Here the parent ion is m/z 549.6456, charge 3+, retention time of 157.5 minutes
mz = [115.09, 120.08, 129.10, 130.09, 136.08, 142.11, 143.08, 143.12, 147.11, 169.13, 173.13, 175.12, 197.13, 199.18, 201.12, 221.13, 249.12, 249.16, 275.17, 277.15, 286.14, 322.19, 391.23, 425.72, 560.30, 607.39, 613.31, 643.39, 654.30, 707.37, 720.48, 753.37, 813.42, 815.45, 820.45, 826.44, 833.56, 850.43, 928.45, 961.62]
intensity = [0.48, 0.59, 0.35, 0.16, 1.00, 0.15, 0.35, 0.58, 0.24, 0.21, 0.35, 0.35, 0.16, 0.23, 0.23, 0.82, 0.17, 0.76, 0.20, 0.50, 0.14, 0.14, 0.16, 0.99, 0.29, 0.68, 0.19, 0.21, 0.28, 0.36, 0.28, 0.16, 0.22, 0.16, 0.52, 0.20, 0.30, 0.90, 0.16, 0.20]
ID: AADSNNLQILPHILK
Estimated probability: 0.90
Modified residues: none; Elemental formula: C73H123N21O22; Mass error: -0.1 ppm; Cleavages seen: 6 of 14; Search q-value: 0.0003; Neutral mass: 1645.915 Da; Stretches of unproven order: D3-L7, P11-L14
Fragment assignments: 607.39 (y5), 115.09 (a2), 129.10 (y1-H2O), 143.08 (b2), 833.56 (y7), 720.48 (y6), 147.11 (y1), 643.39 (y11-NH3^2+), 961.62 (y8), 130.09 (y1-NH3)

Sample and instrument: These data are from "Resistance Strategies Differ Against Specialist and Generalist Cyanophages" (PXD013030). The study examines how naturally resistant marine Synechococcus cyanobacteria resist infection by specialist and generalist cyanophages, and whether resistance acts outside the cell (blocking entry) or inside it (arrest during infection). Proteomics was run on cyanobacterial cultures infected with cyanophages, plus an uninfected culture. Sample details: organism: Synechococcus; treatment: cyanophage infection. Protease: trypsin. Acquisition details: instrument Q Exactive, fragmentation HCD.